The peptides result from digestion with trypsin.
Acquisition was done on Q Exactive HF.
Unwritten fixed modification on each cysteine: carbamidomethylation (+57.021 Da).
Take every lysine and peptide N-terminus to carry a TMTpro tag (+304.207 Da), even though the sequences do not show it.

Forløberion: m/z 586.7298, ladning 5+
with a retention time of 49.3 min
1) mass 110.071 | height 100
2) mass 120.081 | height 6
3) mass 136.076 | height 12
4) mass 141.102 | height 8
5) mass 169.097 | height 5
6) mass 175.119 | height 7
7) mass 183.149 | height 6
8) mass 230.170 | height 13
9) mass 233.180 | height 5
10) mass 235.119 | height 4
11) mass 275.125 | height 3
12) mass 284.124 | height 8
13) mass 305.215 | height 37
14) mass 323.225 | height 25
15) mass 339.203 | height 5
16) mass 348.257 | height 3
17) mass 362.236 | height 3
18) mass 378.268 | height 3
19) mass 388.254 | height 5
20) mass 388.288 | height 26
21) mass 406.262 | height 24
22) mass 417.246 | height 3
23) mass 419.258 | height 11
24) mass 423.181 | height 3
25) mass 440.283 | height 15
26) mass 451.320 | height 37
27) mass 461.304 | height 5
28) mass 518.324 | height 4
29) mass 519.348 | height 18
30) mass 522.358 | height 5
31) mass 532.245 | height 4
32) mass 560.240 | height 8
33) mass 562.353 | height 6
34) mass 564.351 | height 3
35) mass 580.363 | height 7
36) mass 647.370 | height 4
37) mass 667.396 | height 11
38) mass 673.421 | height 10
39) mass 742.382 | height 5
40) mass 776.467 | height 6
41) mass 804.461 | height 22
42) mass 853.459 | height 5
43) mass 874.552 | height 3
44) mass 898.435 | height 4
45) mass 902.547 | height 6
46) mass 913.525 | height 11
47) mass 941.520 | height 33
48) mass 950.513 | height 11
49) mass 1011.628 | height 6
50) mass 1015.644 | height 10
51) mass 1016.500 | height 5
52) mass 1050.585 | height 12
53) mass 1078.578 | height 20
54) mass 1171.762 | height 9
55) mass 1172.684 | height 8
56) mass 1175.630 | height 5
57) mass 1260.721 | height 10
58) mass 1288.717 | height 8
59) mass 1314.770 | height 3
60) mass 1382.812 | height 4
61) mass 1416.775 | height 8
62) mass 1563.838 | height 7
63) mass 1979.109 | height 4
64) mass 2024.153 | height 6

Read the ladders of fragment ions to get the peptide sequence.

The precursor is at m/z 586.7298, its charge is 5+, and its neutral mass is 2928.613 Da.

The y ions, taken from the C-terminus, build up from water plus a proton (19.018):
y1 451.320: +432.302 = K(+304.21)
y2 580.363: +129.043 = E
y3 667.396: +87.033 = S
y? 853.459: +186.063 = maybe W, or A + D, or E + G; order not shown
y? 950.513: +97.054 = P
y? 1382.812: +432.299 = K(+304.21)
Last y ion to MH+: 1546.81 = a gap (residues unknown)

From the N-terminus, the b series, with one proton (1.007) as its origin:
b1 406.262: +405.255 = T with the terminal +304.21
b2 519.348: +113.086 = L/I
b4 673.421: +154.073 = maybe G + P; order not shown
b5 804.461: +131.040 = M
b6 941.520: +137.059 = H
b7 1078.578: +137.058 = H
b8 1175.630: +97.052 = P
b9 1288.717: +113.087 = L/I
b10 1416.775: +128.058 = Q

The complement of y 1382.812 lies 131.04 from b 1416.775: M

The steps fix TL<gap 154.073>MHHPLQMKP<gap 186.063>SEK, where a mass stands for residues that they leave open. Any L could be I.

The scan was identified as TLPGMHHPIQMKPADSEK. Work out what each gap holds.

Gap 154.073 -> PG (154.074)
Gap 186.063 -> AD (186.064)
Whole peptide: calculated 2928.614 Da, measured 2928.613.

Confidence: 0.99
Ions assigned: 110.071 = immonium H, 141.102 = internal PA-CO, 169.097 = internal PA, 235.119 = internal HP, 275.125 = internal HH, 284.124 = internal PAD, 305.215 = cleaved tag, 339.203 = internal PIQ, 378.268 = a1, 406.262 = b1, 423.181 = internal PGMH, 451.320 = y1, 519.348 = b2, 560.240 = internal PGMHH, 562.353 = y2-H2O, 564.351 = internal MK, 580.363 = y2, 667.396 = y3, 673.421 = b4, 776.467 = a5, 804.461 = b5, 853.459 = y5, 902.547 = internal PIQMK, 913.525 = a6, 941.520 = b6, 950.513 = y6, 1050.585 = a7, 1078.578 = b7, 1175.630 = b8, 1260.721 = a9, 1288.717 = b9, 1382.812 = y7, 1416.775 = b10